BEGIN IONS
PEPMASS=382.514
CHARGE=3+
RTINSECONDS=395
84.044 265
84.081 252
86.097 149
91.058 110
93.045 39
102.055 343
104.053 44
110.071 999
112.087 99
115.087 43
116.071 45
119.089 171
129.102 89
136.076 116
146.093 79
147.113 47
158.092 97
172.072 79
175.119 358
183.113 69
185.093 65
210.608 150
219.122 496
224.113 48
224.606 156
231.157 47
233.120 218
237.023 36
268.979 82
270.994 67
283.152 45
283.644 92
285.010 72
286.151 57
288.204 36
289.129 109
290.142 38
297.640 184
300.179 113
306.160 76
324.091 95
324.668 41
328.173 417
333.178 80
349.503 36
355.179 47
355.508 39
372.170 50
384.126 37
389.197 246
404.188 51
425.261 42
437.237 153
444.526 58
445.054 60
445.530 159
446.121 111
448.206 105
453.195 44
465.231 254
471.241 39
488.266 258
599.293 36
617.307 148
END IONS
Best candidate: RGNHEVM[+15.9949]MR [high]
PTMs: oxidation on M7
Theoretical neutral mass: 1144.5230 Da
Observed mass: 1144.520 Da
Residues whose order the peaks leave open: R1-N3
Annotation:
84.044: Imm-E-H2O
102.055: Imm-E
104.053: Imm-M
110.071: Imm-H
112.087: Imm-R-NH3
158.092: y1-NH3
175.119: y1
224.113: b4-H2O++
224.606: b4-NH3++
233.120: b4++
297.640: b5++
300.179: a3
306.160: y2
328.173: b3
389.197: y3-CH4SO
437.237: a4
448.206: b4-NH3
453.195: y3
465.231: b4
488.266: y4-CH4SO
617.307: y5-CH4SO

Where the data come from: The digesting enzyme was trypsin. Setup: Q Exactive, HCD.